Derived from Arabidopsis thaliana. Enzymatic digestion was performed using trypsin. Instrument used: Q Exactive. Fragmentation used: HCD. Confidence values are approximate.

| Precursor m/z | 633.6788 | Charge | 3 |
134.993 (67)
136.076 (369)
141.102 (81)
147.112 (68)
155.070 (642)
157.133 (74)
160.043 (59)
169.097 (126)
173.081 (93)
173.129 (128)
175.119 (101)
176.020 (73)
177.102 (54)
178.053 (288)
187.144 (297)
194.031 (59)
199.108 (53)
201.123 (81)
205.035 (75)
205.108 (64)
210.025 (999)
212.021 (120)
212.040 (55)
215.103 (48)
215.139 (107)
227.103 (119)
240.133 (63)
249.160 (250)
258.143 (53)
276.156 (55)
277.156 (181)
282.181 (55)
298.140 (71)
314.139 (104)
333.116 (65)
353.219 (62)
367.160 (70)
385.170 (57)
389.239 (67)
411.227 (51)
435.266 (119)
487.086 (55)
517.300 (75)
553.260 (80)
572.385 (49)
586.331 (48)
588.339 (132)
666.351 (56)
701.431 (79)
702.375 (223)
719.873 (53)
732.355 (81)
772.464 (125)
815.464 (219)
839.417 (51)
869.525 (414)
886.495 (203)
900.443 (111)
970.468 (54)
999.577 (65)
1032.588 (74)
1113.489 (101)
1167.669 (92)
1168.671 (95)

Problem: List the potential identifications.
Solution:
* LYAPESAPALALNAQIEK	99%

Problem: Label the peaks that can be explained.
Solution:
ion	m/z
immonium Y	136.08
y1	147.11
int. APA	240.13
a2	249.16
y2-H2O	258.14
y2	276.16
b2	277.16
int. PAL	282.18
int. APE	298.14
int. APAL	353.22
int. APES	385.17
y3	389.24
y4	517.30
int. PESAPA	553.26
y5	588.34
y6	702.38
b7	732.36
y7	815.46
y8	886.50
b9	900.44
y9	999.58
y11	1167.67
y11 iso1	1168.67

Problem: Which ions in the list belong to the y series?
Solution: y1, y2, y3, y4, y5, y6, y7, y8, y9 and y11.

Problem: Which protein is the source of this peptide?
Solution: Photosystem I reaction center subunit III, chloroplastic (PSAF, Q9SHE8), residues 98 to 115 (not unique: other genes encoding it, 1).

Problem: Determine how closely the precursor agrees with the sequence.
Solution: Referenced to the computed m/z of 633.6789, the error is -0.2 ppm.

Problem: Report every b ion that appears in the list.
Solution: b2, b7 and b9.